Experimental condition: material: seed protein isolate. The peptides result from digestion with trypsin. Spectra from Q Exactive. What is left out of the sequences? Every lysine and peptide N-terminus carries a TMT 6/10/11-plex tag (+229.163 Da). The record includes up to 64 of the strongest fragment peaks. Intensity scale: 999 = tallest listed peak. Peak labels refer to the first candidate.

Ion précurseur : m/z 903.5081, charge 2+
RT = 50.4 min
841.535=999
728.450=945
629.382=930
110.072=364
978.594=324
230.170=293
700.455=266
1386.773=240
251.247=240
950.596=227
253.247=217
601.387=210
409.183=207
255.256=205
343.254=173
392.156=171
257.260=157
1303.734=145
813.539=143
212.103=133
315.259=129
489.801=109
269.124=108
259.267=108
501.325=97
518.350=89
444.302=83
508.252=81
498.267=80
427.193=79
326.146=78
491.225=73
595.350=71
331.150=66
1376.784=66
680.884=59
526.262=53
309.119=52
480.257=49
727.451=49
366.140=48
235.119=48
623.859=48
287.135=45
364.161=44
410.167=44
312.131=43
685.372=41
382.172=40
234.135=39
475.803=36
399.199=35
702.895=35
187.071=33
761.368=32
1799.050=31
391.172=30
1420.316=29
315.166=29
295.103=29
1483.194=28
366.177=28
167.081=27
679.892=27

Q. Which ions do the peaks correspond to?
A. b1 +I = 343.254; b2 +T = 444.302; b3 +G = 501.325; b4 +Q = 629.382; b5 +V = 728.450; b6 +L = 841.535; b7 +H = 978.594; b9++ +PN = 595.350; b10++ +G = 623.859; b11 +G = 1303.734; b12++ +T = 702.895; y2-NH3 = 187.071; b12-H2O = 1386.773; a1 = 315.259; a4 = 601.387; a5 = 700.455; a6 = 813.539; a7 = 950.596; internal PN = 212.103; internal HP = 235.119; internal PNG = 269.124; internal TGQ = 287.135; internal GGTV = 315.166; internal PNGG = 326.146; internal PNGGT = 427.193; internal PNGGTV = 526.262; imm H = 110.072; cleaved tag = 230.170

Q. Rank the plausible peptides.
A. ITGQVLHPNGGTVVNA (prob. 99%)

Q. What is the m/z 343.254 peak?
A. The signal at m/z 343.254 corresponds to b1, namely the first residue (I), charge 1+.

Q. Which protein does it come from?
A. NADPH-dependent aldehyde reductase 1 (KIW84_030484, A0A9D4XPH4, Pisum sativum), residues 278 to 293.

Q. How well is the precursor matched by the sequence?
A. With a calculated m/z of 903.5072, the error comes to +1.0 ppm.

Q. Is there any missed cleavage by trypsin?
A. Zero missed sites.